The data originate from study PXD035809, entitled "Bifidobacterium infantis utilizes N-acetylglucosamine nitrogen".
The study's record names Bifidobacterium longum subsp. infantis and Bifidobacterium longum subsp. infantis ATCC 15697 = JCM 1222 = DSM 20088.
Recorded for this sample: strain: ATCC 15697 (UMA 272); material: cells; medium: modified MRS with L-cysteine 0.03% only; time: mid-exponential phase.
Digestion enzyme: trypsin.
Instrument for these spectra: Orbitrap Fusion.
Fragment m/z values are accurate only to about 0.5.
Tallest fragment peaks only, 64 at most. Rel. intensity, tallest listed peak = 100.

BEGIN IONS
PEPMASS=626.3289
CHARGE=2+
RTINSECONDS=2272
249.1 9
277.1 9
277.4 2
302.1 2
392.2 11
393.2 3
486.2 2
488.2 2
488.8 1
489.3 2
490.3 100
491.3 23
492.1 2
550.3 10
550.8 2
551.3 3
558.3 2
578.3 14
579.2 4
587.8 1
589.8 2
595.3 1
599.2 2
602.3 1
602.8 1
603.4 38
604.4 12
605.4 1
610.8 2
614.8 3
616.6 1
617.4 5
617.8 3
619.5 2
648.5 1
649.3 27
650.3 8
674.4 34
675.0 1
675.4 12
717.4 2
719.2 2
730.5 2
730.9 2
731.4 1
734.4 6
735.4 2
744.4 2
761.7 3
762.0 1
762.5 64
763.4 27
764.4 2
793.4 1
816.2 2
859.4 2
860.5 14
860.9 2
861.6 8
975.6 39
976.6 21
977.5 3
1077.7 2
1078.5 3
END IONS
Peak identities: 393.2 y3 +AFR | 490.3 y4 +P | 603.4 y5 +I | 674.4 y6 +A | 860.5 y7 +W | 975.6 y8 +D | 277.1 b2 +YL | 392.2 b3 +D | 578.3 b4 +W | 649.3 b5 +A | 762.5 b6 +I | 859.4 b7 +P | 1077.7 b9 +AF | 249.1 a2 | 550.3 a4 | 734.4 a6 | 617.4 p-H2O^2 | 491.3 y4+i | 579.2 b4+i | 604.4 y5+i | 650.3 b5+i | 763.4 b6+i | 976.6 y8+i
Call: YLDWAIPAFR - near certain, 99%
Modifications: none; Explained intensity: 84%; Protein: 5-methyltetrahydropteroyltriglutamate--homocysteine methyltransferase (metE, B7GRV8); Species: Bifidobacterium longum; Stretches of unproven order: Y1-L2, A8-F9